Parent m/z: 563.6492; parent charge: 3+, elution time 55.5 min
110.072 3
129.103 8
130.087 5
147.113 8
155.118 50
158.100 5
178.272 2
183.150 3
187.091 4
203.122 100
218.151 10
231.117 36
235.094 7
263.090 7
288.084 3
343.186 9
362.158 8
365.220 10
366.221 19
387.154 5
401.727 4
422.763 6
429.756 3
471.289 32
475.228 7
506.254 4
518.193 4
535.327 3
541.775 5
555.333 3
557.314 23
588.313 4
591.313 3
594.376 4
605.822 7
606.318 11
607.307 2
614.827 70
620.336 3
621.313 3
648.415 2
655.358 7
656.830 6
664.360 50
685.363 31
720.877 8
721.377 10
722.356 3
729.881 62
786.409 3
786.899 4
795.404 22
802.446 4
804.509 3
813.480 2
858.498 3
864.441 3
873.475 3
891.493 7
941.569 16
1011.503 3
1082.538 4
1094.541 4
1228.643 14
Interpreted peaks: 475.228 -> y4; 588.313 -> y5; 685.363 -> y6; 343.186 -> y6 2+; 620.336 -> b5; 891.493 -> b8; 802.446 -> b7-H2O; 401.727 -> b7-H2O 2+; 873.475 -> b8-H2O
Match: KNIYTVTALPIGNER [high]
Mods: none
Molecular formula: C75H125N21O23
Calculated mass: 1687.9257 Da
Mass error: +0.0 ppm
Backbone bonds with an ion: 5 of 14
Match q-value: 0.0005
Taxon: Homo sapiens
Precursor neutral mass: 1687.926 Da
Residues the ladder does not order: K1-T5, V6-A8, G12-R15

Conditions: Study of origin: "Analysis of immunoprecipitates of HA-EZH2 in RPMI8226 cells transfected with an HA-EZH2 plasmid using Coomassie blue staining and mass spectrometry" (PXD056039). The sample was taken from Homo sapiens. Proteins were cut into peptides with trypsin. Fragment spectra were generated by HCD and measured on LTQ Orbitrap.